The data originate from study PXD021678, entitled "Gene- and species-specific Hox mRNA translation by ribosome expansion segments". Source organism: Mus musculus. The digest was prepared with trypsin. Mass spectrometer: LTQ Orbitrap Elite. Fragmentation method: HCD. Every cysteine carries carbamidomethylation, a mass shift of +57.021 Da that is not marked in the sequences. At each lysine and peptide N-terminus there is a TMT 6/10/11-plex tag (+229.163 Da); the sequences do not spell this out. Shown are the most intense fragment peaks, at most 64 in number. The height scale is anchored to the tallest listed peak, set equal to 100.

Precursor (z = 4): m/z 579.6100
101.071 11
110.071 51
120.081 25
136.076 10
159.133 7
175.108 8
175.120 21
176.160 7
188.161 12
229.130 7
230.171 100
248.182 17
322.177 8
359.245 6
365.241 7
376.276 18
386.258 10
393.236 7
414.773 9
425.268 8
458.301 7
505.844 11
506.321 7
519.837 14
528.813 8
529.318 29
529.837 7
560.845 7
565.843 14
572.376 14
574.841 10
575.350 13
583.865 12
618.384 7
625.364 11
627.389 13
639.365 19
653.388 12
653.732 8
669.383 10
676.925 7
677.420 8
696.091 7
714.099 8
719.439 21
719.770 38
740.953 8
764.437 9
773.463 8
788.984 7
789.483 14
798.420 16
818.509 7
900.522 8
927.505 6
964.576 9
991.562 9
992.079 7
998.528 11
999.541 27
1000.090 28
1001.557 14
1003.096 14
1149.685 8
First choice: PSKGPLQSVQVFGRK
Match probability: 0.99
Elemental formula: C97[13C]12H182N25[15N]3O26
Monoisotopic mass: 2314.4094 Da
Error: +0.7 ppm
Share of listed intensity explained: 36%
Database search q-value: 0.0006
Source protein: Small ribosomal subunit protein uS9 (Rps16, P14131)
Residues: 2-16
Observed mass: 2314.411 Da
Identified fragments: 230.171 = whole tag, 120.081 = immonium F, 719.439 = y4-NH3, 376.276 = y1, 572.376 = y3-NH3, 519.837 = b6²⁺, 627.389 = b8²⁺, 575.350 = y8²⁺, 583.865 = b7²⁺, 101.071 = immonium Q, 386.258 = b3²⁺, 764.437 = y12-NH3²⁺, 414.773 = b4²⁺, 740.953 = b10²⁺, 677.420 = b9²⁺+i, 1149.685 = y8, 676.925 = b9²⁺, 618.384 = b8-H2O²⁺, 818.509 = y5-NH3, 359.245 = y1-NH3